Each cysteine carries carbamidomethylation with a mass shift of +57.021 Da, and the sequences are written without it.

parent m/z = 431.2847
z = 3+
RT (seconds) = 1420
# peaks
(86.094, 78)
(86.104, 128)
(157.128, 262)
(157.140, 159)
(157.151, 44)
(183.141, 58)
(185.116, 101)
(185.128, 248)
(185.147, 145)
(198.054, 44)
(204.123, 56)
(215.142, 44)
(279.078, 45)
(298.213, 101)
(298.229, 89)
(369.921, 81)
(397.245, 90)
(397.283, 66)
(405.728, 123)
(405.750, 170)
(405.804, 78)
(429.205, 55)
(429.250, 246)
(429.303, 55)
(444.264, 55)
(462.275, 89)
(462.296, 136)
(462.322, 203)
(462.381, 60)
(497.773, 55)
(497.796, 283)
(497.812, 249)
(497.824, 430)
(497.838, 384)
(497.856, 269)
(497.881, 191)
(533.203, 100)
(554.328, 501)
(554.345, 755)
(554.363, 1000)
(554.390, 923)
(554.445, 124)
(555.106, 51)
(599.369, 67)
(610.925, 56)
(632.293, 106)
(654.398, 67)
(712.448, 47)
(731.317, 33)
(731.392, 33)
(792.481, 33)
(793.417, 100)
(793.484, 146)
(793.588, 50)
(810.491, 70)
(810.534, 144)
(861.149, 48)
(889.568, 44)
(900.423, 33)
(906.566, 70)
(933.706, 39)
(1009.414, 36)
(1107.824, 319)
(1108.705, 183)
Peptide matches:
* ALLALPIRPATR, likely
* ALLALRTRHIK, long shot
More than one peptide fits the precursor and some of the fragments.
Neutral mass: 1290.832 Da
Peak labels for the leading candidate:
m/z 86.094: Imm-L/I
m/z 185.128: b2
m/z 298.213: b3
m/z 405.750: y7^2
m/z 444.264: y4
m/z 462.296: y8^2
m/z 497.812: y9^2
m/z 554.345: y10^2
m/z 792.481: y7-H2O
m/z 810.491: y7
m/z 906.566: y8-NH3

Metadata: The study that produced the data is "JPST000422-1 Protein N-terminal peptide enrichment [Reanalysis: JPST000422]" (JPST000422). Sample conditions: run type: fraction series; organism: Homo sapiens; strain: HEK293T; material: cells; extract: TrypN digest, SCX salt gradient fractionation; fraction: SCX fraction 30. Proteins were digested with trypsin. The mass spectrometer was Orbitrap Fusion Lumos.